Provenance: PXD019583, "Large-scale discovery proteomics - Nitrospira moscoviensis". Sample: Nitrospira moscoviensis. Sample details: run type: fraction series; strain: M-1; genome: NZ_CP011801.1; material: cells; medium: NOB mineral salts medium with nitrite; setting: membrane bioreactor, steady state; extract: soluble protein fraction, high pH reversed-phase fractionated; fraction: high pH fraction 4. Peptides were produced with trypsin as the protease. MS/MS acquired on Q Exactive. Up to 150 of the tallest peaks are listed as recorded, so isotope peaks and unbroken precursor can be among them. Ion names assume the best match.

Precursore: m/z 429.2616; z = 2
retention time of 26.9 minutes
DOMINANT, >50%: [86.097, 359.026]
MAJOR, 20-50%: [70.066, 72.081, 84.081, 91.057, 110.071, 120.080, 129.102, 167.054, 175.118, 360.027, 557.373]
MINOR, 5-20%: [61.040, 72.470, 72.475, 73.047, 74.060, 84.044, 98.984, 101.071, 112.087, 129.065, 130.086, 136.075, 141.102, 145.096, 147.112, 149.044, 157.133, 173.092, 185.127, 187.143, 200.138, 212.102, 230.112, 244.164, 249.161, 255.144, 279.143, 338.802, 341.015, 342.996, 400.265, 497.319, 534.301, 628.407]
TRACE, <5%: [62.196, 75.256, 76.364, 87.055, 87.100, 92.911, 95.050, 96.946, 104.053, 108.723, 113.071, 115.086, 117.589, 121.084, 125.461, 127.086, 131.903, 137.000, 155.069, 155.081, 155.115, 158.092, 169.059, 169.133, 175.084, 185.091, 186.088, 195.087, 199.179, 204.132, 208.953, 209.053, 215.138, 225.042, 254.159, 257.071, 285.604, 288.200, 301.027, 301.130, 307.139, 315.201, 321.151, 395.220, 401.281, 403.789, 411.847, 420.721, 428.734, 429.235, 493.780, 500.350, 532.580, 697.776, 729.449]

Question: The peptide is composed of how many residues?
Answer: 9 residues in total.

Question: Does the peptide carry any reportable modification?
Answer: The answer is no.

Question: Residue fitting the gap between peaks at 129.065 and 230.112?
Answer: Between the peaks lies a gap of 101.047, matching threonine (T), for which the residue mass is 101.048.

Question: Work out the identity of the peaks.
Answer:
y1 +R: 175.118
y2 +I: 288.200
y3 +L: 401.281
y4 +V: 500.350
y5 +G: 557.373
y6 +A: 628.407
y7 +T: 729.449
b2 +GA: 129.065
b3 +T: 230.112
y1-17: 158.092
b3-18: 212.102
a2: 101.071
immonium V: 72.081
immonium T: 74.060
immonium L/I: 86.097
immonium R-17: 112.087
immonium L/I isotope: 87.100

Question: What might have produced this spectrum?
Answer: GATAGVLIR
Probability: 99%

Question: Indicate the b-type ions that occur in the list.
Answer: b2 and b3.

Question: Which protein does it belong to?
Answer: P-type copper-exporting ATPase (actP, A0A0K2GE73), residues 561 to 569.

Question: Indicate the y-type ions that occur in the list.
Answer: y1, y2, y3, y4, y5, y6 and y7.